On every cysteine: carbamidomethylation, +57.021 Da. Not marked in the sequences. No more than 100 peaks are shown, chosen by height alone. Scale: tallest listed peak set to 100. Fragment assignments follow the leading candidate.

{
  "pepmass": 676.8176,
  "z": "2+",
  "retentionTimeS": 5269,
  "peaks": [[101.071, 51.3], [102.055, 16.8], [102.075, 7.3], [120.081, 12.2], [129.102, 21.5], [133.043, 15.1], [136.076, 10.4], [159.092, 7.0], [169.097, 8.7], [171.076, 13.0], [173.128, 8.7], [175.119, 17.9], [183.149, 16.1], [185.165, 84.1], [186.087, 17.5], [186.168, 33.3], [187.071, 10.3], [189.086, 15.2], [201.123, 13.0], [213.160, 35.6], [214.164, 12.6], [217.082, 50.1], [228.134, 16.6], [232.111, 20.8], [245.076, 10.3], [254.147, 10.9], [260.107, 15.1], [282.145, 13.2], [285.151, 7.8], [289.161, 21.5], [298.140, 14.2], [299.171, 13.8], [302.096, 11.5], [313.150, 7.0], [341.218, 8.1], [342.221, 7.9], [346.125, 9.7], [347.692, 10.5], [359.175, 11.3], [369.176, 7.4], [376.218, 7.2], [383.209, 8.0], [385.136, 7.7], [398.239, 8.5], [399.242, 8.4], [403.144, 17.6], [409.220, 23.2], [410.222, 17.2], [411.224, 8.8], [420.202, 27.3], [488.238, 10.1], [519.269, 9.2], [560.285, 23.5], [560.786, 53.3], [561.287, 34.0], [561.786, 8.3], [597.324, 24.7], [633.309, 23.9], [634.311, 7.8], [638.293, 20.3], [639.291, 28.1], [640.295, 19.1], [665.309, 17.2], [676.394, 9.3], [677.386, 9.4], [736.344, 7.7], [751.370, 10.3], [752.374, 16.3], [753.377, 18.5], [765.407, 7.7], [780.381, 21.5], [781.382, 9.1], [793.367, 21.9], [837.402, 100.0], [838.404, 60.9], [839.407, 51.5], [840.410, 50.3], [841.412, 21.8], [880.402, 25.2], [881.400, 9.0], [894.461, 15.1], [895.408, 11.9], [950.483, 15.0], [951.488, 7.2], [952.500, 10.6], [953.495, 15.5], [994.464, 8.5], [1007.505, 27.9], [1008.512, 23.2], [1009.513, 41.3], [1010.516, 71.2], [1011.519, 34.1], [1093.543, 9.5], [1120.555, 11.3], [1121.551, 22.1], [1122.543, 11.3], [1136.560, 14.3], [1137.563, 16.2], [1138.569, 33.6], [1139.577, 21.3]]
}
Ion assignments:
y1: 175.119
y3: 289.161
y4: 420.202
y5: 519.269
y6: 633.309
y7: 780.381
y8: 837.402
y9: 950.483
y10: 1007.505
y11: 1136.560
b2: 217.082
b3: 346.125
b4: 403.144
b4-H2O: 385.136
a2: 189.086
internal-GLG: 228.134
internal-DEG: 302.096
imm. E: 102.055
imm. F: 120.081
y6 iso1: 634.311
y7 iso1: 781.382
y8 iso1: 838.404
y8 iso2: 839.407
y8 iso3: 840.410
y9 iso1: 951.488
y10 iso1: 1008.512
y11 iso1: 1137.563
Rank 1: TDEGLGFNVMGGR
Confidence in the match: 99%
Elemental formula: C56H89N17O20S
Error: +1.2 ppm
Explained intensity: 33%
Bonds covered: 10 of 12
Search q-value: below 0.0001
Protein: Protein lin-7 homolog (NEMVEDRAFT_v1g198917, A7RLN6)
Species: Nematostella vectensis
Neutral mass: 1351.621 Da
Further peaks fit a co-eluting peptide: GVPISALDPAEVSGASSDASAK/3 at m/z 677.01, with b3 254.147, y4 376.218, y7 665.309, y8 736.344, y9 793.367, y10 880.402

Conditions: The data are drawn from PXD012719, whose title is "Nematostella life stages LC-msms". The sample was taken from Nematostella vectensis. The proteins had been digested by trypsin. Instrument: Q Exactive; fragmentation: HCD.